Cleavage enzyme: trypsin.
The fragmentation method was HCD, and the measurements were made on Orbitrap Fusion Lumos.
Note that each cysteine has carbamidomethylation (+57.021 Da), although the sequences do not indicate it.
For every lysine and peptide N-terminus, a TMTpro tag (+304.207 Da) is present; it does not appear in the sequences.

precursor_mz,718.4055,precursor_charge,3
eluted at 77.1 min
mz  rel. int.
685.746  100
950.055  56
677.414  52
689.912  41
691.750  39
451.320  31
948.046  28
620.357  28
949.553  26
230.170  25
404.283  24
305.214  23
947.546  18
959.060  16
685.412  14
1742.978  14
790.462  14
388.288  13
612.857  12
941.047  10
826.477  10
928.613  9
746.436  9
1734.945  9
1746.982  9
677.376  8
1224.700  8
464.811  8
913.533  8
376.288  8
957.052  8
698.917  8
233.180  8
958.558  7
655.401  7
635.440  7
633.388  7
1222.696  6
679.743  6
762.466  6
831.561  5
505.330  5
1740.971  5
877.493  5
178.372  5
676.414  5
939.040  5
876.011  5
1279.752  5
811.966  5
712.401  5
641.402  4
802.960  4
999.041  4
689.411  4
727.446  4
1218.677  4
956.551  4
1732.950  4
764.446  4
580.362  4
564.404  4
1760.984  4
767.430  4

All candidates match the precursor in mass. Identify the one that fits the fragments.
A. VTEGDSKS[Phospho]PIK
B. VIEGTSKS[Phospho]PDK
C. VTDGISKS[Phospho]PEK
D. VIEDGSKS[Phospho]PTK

C, i.e. VTDGISKS[Phospho]PEK.

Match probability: 99%
Annotated peaks: [(305.21, "intact tag"), (376.29, "a1"), (404.28, "b1"), (451.32, "y1"), (505.33, "b2"), (580.36, "y2"), (620.36, "b3"), (633.39, "y6-H3PO4(2+)"), (655.40, "b7(2+)"), (677.38, "b4"), (677.41, "y3"), (685.75, "precursor-H3PO4(3+)"), (689.91, "b8-H3PO4(2+)"), (712.40, "precursor-H2O(3+)"), (746.44, "y4-H3PO4"), (762.47, "a5"), (767.43, "y8(2+)"), (790.46, "b5"), (802.96, "b10-H3PO4(2+)"), (826.48, "y10-H3PO4(2+)"), (877.49, "b6")]
Apparently also in the isolation window: KEETQPPVALK, charge 3, m/z 718.11; its peaks: y2 564.40, y3 635.44, y5 831.56, y6 928.61, b5 1224.70